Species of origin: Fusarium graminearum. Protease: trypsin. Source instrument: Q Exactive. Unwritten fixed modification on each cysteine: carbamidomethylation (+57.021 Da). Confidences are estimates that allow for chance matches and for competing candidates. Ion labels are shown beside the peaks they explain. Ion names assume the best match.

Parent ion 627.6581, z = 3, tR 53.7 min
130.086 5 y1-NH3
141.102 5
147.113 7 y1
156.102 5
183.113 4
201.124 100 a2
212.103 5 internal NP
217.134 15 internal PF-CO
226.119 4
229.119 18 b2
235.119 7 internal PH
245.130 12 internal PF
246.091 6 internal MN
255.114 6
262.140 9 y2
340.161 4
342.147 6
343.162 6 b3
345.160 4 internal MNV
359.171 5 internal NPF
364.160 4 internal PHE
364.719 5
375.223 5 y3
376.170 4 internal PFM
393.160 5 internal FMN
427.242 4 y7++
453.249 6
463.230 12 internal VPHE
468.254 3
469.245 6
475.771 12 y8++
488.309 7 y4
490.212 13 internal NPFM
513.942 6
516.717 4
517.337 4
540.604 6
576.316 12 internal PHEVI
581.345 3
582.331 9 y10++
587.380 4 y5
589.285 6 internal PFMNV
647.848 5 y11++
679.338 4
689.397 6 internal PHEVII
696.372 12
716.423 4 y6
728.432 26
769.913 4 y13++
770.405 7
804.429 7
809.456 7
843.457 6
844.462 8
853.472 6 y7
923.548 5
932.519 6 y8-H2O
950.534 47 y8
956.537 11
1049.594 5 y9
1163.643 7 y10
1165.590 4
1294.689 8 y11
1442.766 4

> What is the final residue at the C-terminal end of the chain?
That is lysine (K).

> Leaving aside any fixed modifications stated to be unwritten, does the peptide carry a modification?
No, nothing to report.

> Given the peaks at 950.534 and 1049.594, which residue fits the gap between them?
The separation is 99.060, consistent with valine (V) at residue mass 99.068.

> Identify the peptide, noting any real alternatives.
DINPFMNVPHEVIIDK
Match confidence: 0.99
Probable co-eluting peptide: DIKPQNLLLDPNSGILK, charge 3, m/z 626.70; its peaks: 517.34: y5; 696.37: b6; 728.43: y7; 809.46: b7; 843.46: y8; 956.54: y9